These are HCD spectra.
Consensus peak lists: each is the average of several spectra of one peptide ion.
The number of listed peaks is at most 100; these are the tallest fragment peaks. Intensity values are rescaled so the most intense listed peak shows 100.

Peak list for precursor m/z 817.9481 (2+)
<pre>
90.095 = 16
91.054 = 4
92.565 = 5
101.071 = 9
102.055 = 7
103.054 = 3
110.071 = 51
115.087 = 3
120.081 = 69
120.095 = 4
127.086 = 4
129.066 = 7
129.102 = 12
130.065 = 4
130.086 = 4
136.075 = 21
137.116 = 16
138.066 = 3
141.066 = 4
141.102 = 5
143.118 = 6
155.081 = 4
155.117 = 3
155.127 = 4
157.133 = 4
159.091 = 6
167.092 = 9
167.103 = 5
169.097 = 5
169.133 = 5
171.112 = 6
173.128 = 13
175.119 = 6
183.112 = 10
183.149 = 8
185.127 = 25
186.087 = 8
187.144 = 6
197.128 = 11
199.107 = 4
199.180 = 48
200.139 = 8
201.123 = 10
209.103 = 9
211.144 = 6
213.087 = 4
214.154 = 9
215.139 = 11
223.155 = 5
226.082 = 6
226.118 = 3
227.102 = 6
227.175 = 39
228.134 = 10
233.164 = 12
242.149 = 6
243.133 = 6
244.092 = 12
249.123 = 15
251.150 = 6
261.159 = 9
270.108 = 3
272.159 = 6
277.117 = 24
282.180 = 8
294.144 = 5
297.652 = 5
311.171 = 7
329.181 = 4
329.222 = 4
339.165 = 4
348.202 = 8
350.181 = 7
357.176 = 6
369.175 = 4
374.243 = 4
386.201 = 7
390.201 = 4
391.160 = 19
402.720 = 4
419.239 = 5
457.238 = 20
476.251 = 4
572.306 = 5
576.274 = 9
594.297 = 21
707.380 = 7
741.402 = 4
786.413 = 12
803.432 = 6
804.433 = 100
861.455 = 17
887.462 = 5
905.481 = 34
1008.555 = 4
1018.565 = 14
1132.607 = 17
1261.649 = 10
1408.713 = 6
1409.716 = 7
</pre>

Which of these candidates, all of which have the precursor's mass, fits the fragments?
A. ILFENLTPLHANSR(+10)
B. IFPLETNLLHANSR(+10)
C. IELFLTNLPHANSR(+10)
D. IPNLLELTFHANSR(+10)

(A)

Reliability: very strong, 99%
Identified fragments: 185.127 -> y1; 272.159 -> y2; 386.201 -> y3; 457.238 -> y4; 594.297 -> y5; 707.380 -> y6; 804.433 -> y7; 402.720 -> y7++; 905.481 -> y8; 1018.565 -> y9; 1132.607 -> y10; 1261.649 -> y11; 1408.713 -> y12; 227.175 -> b2; 374.243 -> b3; 369.175 -> y3-NH3; 887.462 -> y8-H2O; 199.180 -> a2; 171.112 -> int. TP-CO; 183.149 -> int. PL-CO; 186.087 -> int. AN; 187.144 -> int. LT-CO; 197.128 -> int. LT-H2O; 199.107 -> int. TP; 200.139 -> int. NL-CO; 209.103 -> int. HA; 211.144 -> int. PL; 215.139 -> int. LT; 223.155 -> int. LH-CO; 226.082 -> int. EN-H2O; 228.134 -> int. NL; 233.164 -> int. LF-CO; 244.092 -> int. EN; 249.123 -> int. FE-CO; 251.150 -> int. LH; 261.159 -> int. LF; 277.117 -> int. FE; 311.171 -> int. NLT-H2O; 329.181 -> int. NLT; 339.165 -> int. ENL-H2O; 348.202 -> int. PLH; 357.176 -> int. ENL; 390.201 -> int. LFE; 391.160 -> int. FEN; 419.239 -> int. PLHA; 102.055 -> immonium E; 110.071 -> immonium H; 120.081 -> immonium F; 1409.716 -> y12 13C